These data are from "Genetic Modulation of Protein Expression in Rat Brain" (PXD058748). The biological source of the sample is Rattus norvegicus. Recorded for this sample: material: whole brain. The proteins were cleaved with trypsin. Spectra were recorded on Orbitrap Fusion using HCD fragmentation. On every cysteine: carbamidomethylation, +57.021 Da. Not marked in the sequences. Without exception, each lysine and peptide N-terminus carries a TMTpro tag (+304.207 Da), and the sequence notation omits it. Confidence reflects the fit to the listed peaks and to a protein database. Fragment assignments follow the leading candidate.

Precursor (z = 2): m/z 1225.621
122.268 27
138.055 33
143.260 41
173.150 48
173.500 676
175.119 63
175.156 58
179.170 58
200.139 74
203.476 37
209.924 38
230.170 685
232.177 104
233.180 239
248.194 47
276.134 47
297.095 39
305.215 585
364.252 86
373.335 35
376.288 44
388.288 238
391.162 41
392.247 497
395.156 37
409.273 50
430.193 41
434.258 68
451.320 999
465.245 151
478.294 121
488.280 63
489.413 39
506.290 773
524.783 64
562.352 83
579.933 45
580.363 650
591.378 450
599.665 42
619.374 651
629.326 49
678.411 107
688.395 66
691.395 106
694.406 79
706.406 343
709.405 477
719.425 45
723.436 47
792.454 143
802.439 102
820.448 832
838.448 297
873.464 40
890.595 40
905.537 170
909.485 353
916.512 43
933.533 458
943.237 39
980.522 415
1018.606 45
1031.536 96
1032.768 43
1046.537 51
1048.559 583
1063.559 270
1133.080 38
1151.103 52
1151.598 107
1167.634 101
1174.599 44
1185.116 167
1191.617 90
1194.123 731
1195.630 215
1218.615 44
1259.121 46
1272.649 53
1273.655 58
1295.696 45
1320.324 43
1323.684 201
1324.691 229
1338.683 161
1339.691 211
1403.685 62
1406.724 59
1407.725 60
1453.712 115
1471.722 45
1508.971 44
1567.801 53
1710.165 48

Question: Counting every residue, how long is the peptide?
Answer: Residues: 16.

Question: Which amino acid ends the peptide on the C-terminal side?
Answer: Lysine, i.e. K.

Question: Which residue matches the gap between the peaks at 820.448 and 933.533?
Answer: The gap comes to 113.085. The residue that fits is leucine or isoleucine (L/I), residue mass 113.084.

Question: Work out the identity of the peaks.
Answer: y1 at 451.320 | y2 at 580.363 | y3 at 709.405 | y4 at 838.448 | y5 at 909.485 | y6 at 980.522 | b1 at 392.247 | b2 at 506.290 | b3 at 619.374 | b4 at 706.406 | b5 at 820.448 | b6 at 933.533 | b7 at 1048.559 | b8 at 1195.630 | b9 at 1323.684 | y2-H2O at 562.352 | y3-H2O at 691.395 | y7-CH4SO at 1063.559 | y8-CH4SO at 1191.617 | y9-CH4SO at 1338.683 | y10-CH4SO at 1453.712 | b2-H2O at 488.280 | b4-H2O at 688.395 | b5-H2O at 802.439 | b6-NH3 at 916.512 | b7-NH3 at 1031.536 | b10-CH4SO at 1406.724 | a1 at 364.252 | a2 at 478.294 | a3 at 591.378 | a4 at 678.411 | a5 at 792.454 | a6 at 905.537 | a8 at 1167.634 | a9 at 1295.696 | internal FQ at 276.134 | internal DFQ at 391.162 | internal SNID at 430.193 | intact tag at 305.215 | b9 isotope at 1324.691 | y9-CH4SO isotope at 1339.691 | b10-CH4SO isotope at 1407.725

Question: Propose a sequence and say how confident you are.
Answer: SNLSNIDFQM(ox)AAEEEK - high, 99%

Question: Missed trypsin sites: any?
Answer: Zero.

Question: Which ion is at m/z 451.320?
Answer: For m/z 451.320, the assignment is y1: the last residue (K), charge 1+.